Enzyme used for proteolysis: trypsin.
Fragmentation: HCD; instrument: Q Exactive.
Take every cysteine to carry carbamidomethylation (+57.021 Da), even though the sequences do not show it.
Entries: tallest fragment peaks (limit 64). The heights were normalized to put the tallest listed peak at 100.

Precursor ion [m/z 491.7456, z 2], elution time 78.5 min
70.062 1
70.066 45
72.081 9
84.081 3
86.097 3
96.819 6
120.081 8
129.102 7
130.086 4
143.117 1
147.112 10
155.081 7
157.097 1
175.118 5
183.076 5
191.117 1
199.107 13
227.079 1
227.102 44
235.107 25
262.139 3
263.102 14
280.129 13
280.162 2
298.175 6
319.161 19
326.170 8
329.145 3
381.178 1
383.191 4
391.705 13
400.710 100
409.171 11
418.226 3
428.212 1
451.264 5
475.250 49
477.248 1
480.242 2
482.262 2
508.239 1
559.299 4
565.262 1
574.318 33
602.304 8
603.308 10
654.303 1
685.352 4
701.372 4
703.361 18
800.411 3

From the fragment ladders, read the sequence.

The neutral mass calculated from the precursor m/z 491.7456 and charge 2+ is 981.477 Da.

Here is the y series, read from the C-terminus and starting from water plus a proton (19.018):
y1 147.112: +128.094 = K
y2 262.139: +115.027 = D
y3 319.161: +57.022 = G
y4 418.226: +99.065 = V
y5 475.250: +57.024 = G
y6 574.318: +99.068 = V
y7 703.361: +129.043 = E
y8 800.411: +97.050 = P
Mass difference, last y ion to MH+: 182.07 = a stretch of undetermined residues

b fragments, read from the N-terminus, starting with one proton (1.007):
b ion 183.076: +182.069 = a stretch of undetermined residues
b ion 280.129: +97.053 = P
b ion 409.171: +129.042 = E
b ion 508.239: +99.068 = V
b ion 565.262: +57.023 = G

Together the steps give [182.069 Da]PEVGVGDK, with each open stretch written as its mass.

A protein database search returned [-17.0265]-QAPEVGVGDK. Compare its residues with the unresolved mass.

182.069 Da is [-17.0265]-QA, whose residues add up to 182.069.
Whole peptide: calculated 981.477 Da, measured 981.477.

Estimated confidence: 99%
Peak annotations:
mz,ion
70.066,imm P
72.081,imm V
84.081,imm K-NH3
129.102,y1-H2O
130.086,y1-NH3
147.112,y1
155.081,a2
157.097,int. VG
183.076,b2
199.107,int. PE-CO
227.102,int. PE
262.139,y2
263.102,b3-NH3
280.129,b3
319.161,y3
326.170,int. PEV
329.145,int. GVGD
381.178,a4
383.191,int. PEVG
391.705,y8-H2O++
400.710,y8++
409.171,b4
418.226,y4
475.250,y5
480.242,a5
482.262,int. PEVGV
508.239,b5
565.262,b6
574.318,y6
685.352,y7-H2O
703.361,y7
800.411,y8